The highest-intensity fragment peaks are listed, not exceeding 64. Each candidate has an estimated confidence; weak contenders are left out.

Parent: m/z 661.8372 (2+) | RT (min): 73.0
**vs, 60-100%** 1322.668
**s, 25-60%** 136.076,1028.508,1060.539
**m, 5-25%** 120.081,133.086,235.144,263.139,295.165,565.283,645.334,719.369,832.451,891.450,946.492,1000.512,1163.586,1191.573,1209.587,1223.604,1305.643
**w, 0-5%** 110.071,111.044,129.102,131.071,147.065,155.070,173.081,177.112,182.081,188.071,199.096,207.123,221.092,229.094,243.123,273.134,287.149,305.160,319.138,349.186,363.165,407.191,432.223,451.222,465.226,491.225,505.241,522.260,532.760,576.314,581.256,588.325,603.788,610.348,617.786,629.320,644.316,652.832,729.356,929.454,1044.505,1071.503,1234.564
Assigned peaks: 295.165 y2 +YL; 432.223 y3 +H; 588.325 y4 +R; 719.369 y5 +M; 832.451 y6 +I; 946.492 y7 +N; 1060.539 y8 +N; 1223.604 y9 +Y; 263.139 b2 +VY; 491.225 b4 +NN; 891.450 b7 +IMR; 1028.508 b8 +H; 1191.573 b9 +Y; 522.260 y8-NH3^2; 603.788 y9-NH3^2; 235.144 a2; 349.186 a3; 1000.512 a8; 1163.586 a9; 652.832 prec-H2O^2; 1322.668 prec; 229.094 internal NN; 505.241 internal YNNI; 110.071 H immonium; 136.076 Y immonium
Ranked matches:
  VYNNIMRHYL, 0.99
PTMs: none
Chemical formula: C60H91N17O15S
Error: -0.2 ppm
Intensity explained: 71%
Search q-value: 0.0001
Species: Homo sapiens
Neutral mass: 1321.660 Da
Order taken from the database: none

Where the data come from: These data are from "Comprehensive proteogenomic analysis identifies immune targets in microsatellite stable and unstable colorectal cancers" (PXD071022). The origin of the sample is Homo sapiens. No enzymatic digestion preceded the measurement of these peptides. Recorded on Orbitrap Ascend.